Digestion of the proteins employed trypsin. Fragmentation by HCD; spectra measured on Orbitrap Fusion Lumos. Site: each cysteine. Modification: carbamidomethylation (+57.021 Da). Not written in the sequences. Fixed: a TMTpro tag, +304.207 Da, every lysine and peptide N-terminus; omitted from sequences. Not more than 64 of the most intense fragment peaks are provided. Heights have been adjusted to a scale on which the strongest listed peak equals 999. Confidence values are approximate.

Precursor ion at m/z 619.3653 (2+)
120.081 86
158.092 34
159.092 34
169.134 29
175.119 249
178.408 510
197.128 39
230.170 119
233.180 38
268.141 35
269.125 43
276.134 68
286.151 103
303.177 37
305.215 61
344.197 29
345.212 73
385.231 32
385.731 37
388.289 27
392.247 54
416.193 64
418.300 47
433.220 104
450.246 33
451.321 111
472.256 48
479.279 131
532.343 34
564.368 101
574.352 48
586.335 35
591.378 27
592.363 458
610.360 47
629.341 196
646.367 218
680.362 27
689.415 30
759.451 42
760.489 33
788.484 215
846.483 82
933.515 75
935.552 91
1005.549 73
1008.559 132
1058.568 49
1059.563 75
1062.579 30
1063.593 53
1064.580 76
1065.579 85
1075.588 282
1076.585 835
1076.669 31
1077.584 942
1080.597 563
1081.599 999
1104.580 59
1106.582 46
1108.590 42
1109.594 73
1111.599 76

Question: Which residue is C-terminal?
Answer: That is arginine (R).

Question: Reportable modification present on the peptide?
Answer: No, none.

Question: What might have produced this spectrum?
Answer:
#1 SSIPVFQR 99%

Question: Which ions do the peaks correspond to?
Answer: F immonium at 120.08, y1-NH3 at 158.09, y1 at 175.12, y2-NH3 at 286.15, y2 at 303.18, intact tag at 305.22, internal PVF at 344.20, b1 at 392.25, y3-NH3 at 433.22, y3 at 450.25, internal PVFQ at 472.26, b2 at 479.28, a3 at 564.37, b3-H2O at 574.35, b3 at 592.36, parent-H2O++ at 610.36, y5-NH3 at 629.34, y5 at 646.37, b4 at 689.42, y6 at 759.45, a5 at 760.49, b5 at 788.48, y7 at 846.48, b6 at 935.55

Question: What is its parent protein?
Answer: Neutral alpha-glucosidase AB (GANAB, Q14697), residues 798 to 805.

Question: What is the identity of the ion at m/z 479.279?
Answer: m/z 479.279 is due to b2, that is, the first 2 residues (SS), charge 1+.

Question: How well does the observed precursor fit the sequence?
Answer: Expected m/z 619.3648; deviation +0.8 ppm.

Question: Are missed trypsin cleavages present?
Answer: Missed sites: 0.